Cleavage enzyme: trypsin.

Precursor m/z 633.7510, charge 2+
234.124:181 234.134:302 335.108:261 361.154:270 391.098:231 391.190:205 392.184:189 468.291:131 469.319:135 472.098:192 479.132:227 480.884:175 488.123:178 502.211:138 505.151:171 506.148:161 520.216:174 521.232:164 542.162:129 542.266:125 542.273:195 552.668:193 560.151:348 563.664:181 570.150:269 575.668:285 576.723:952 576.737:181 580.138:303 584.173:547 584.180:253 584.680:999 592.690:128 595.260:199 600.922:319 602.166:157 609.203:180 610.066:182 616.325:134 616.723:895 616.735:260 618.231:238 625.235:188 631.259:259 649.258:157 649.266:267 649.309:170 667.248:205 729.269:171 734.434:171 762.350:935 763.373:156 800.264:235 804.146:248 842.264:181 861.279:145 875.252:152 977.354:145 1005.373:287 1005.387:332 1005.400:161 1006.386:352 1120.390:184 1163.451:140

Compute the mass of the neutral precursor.
1265.487 Da, obtained as 2 × (m/z − 1.00728).

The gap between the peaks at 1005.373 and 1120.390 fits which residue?
A difference of 115.017 is observed; it matches aspartate (D), residue mass 115.027.

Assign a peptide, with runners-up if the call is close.
NFY[Phospho]LEEEDK (99%)

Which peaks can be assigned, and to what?
234.124 is a(2), 391.190 is y(3), 488.123 is b(3)-17, 502.211 is y(4)-18, 505.151 is b(3), 520.216 is y(4), 576.723 is y(8)^2, 618.231 is b(4), 625.235 is precursor-17^2, 631.259 is y(5)-18, 649.266 is y(5), 729.269 is b(5)-18, 762.350 is y(6), 1005.373 is b(7), 1005.387 is y(7), 1006.386 is y(7)+i, 1120.390 is b(8)